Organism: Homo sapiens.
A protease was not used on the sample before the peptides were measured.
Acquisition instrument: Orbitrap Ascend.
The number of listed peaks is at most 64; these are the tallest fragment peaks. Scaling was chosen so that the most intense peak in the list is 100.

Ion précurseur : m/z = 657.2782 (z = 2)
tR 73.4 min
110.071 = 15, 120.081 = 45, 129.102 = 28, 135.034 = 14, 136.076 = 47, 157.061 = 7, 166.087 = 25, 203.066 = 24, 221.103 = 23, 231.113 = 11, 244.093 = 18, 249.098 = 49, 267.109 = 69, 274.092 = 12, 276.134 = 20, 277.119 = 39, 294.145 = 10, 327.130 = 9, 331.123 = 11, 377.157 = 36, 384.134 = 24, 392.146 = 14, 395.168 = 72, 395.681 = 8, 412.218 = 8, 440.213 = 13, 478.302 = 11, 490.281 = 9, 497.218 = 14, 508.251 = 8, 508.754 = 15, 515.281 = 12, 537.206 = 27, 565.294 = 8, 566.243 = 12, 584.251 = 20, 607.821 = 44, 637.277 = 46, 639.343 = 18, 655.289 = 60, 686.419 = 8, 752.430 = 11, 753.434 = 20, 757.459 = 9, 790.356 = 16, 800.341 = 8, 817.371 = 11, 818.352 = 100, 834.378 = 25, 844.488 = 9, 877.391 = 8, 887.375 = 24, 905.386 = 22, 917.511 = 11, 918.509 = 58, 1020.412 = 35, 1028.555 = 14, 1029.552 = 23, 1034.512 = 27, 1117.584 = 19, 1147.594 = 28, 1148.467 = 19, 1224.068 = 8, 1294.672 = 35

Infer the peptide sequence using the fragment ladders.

Precursor m/z 657.2782 at 2+ works out to 1312.542 Da neutral mass.

b series (read from the N-terminus; start 1.007, a proton):
b 384.134: +383.127 = a gap of unknown composition
b 497.218: +113.084 = L/I
b 584.251: +87.033 = S
b 655.289: +71.038 = A
b 818.352: +163.063 = Y
b 905.386: +87.034 = S
b 1020.412: +115.026 = D
b 1148.467: +128.055 = Q
Step from the last b ion to MH+ less water: 147.07 = F

Result: <383.127>LSAYSDQF, incomplete where a mass is shown. Each L may be isoleucine.

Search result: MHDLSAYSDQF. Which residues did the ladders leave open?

MHD weighs 383.126, for the gap of 383.127.
Its calculated mass is 1312.539 Da, and the precursor gives 1312.542.

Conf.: 0.99
Interpreted peaks: 166.087 is y1 | 294.145 is y2 | 384.134 is b3 | 497.218 is b4 | 584.251 is b5 | 655.289 is b6 | 818.352 is b7 | 905.386 is b8 | 1020.412 is b9 | 1148.467 is b10 | 276.134 is y2-H2O | 277.119 is y2-NH3 | 392.146 is y3-NH3 | 566.243 is b5-H2O | 637.277 is b6-H2O | 800.341 is b7-H2O | 887.375 is b8-H2O | 790.356 is a7 | 877.391 is a8 | 331.123 is int. SDQ | 110.071 is imm H | 120.081 is imm F | 136.076 is imm Y
Probable co-eluting peptide: EHQPDNIKALF [z=2] - 267.109 is b2 | 395.168 is b3 | 478.302 is y4 | 834.378 is b7 | 917.511 is y8